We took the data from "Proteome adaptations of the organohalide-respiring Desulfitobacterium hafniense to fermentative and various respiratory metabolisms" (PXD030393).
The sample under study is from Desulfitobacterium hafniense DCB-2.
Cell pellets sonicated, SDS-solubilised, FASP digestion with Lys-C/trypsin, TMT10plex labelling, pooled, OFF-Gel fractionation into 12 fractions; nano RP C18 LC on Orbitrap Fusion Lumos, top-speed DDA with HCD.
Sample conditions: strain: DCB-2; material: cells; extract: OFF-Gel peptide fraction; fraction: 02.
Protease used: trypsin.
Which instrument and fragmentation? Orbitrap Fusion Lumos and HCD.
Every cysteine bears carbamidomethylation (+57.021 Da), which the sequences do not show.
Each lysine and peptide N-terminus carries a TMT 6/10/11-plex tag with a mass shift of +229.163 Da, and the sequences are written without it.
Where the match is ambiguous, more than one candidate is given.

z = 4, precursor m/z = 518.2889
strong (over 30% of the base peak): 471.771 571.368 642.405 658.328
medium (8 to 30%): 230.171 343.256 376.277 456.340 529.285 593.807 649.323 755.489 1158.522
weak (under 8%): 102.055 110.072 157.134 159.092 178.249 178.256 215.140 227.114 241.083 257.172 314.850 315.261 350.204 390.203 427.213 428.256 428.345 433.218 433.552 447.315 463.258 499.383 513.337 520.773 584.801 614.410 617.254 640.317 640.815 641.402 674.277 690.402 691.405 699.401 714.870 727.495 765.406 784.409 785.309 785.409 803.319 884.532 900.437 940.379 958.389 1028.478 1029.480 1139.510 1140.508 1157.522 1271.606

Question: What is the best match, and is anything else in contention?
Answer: {"LLDALEEDSRGEHK": "99%"}

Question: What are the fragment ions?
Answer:
* 102.055 = immonium E
* 110.072 = immonium H
* 230.171 = tag ion
* 257.172 = y2(2+)
* 314.850 = y6(3+)
* 315.261 = a1
* 343.256 = b1
* 350.204 = y4(2+)
* 376.277 = y1
* 428.256 = y5(2+)
* 428.345 = a2
* 456.340 = b2
* 463.258 = y6-17(2+)
* 471.771 = y6(2+)
* 513.337 = y2
* 520.773 = y7-17(2+)
* 529.285 = y7(2+)
* 571.368 = b3
* 584.801 = y8-18(2+)
* 593.807 = y8(2+)
* 614.410 = a4
* 642.405 = b4
* 649.323 = y9-18(2+)
* 658.328 = y9(2+)
* 699.401 = y4
* 727.495 = a5
* 755.489 = b5
* 884.532 = b6

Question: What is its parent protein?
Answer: Adenylosuccinate synthetase (purA, B8G0I5), residues 111 to 124.